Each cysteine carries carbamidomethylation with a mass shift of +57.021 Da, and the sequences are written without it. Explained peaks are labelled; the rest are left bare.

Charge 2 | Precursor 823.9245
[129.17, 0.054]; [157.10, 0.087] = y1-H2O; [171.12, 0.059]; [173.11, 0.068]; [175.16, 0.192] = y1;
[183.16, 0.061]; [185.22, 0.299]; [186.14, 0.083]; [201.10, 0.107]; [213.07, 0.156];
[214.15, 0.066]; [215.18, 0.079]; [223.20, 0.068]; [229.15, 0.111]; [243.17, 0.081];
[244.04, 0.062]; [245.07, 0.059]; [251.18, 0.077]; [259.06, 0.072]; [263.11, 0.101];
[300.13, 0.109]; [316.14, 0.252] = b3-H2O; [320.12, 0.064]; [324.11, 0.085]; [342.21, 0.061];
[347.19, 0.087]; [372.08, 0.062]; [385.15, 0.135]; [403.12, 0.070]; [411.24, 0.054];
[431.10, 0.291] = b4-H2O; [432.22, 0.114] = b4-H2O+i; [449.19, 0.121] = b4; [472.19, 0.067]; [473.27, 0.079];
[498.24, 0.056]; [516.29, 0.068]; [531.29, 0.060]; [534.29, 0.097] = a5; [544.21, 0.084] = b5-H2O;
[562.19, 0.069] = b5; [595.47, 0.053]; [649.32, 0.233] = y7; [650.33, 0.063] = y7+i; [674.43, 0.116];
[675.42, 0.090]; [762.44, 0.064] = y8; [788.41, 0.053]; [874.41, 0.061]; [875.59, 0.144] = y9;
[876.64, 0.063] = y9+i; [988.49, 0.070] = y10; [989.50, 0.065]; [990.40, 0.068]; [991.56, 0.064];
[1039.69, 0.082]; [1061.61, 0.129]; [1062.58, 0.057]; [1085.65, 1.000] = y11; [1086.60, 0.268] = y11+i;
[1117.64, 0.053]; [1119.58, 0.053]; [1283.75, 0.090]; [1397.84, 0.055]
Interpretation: EGM(ox)DIPLLIGGATTSR
Confidence: 90%
Theoretical neutral mass: 1645.8345 Da; Share of listed intensity explained: 46%; Organism: Mycolicibacterium smegmatis; Measured neutral mass: 1645.834 Da; Order taken from the database: E1-D4, G10-S15

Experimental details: organism=Mycolicibacterium smegmatis. The proteins had been digested by trypsin. Instrument: Orbitrap Fusion. Fragment tolerance: 0.5 m/z.